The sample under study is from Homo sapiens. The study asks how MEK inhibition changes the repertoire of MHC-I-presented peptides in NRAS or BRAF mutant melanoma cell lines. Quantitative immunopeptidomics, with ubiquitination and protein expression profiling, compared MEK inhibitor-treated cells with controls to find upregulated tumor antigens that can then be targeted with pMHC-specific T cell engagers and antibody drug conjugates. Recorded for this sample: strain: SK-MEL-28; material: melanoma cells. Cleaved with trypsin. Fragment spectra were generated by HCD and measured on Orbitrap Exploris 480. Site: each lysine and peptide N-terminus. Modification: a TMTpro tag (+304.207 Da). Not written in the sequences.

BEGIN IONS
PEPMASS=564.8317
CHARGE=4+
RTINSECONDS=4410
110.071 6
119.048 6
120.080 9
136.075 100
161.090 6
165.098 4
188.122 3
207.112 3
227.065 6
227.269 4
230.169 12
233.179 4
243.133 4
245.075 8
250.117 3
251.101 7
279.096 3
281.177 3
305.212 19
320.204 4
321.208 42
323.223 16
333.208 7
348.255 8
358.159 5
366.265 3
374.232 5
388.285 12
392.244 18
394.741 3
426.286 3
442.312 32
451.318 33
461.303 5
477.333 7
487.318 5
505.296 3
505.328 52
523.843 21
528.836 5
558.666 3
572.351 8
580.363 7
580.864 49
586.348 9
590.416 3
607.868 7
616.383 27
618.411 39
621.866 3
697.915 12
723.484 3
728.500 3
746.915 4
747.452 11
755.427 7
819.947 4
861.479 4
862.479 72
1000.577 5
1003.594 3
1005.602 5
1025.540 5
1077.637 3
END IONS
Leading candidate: SILEDYANYKK 99%
Modified residues: only the fixed ones
Chemical formula: C85[13C]21H169N17[15N]6O29
Theoretical neutral mass: 2255.2983 Da
Protein: Mortality factor 4-like protein 1 (MORF4L1, Q9UBU8)
Location: 231-241
Observed mass: 2255.298 Da
Termini: one end was not made by the enzyme
Stretches of unproven order: none
Marked peaks: 136.075 = imm(Y), 862.479 = b5+, 505.328 = b2+, 580.864 = y4++, 618.411 = b3+, 451.318 = y1+, 442.312 = y2++, 616.383 = y5++, 523.843 = y3++, 305.212 = whole tag, 392.244 = b1+, 697.915 = y6++, 747.452 = b4+, 572.351 = y4-NH3++, 245.075 = int ED, 755.427 = y7++, 251.101 = int DY-CO, 477.333 = a2+, 607.868 = y5-NH3++, 227.065 = int ED-H2O, 1025.540 = b6+, 487.318 = b2-H2O+, 358.159 = int LED, 746.915 = y7-NH3++, 243.133 = int LE, 819.947 = y8++, 279.096 = int DY, 590.416 = a3+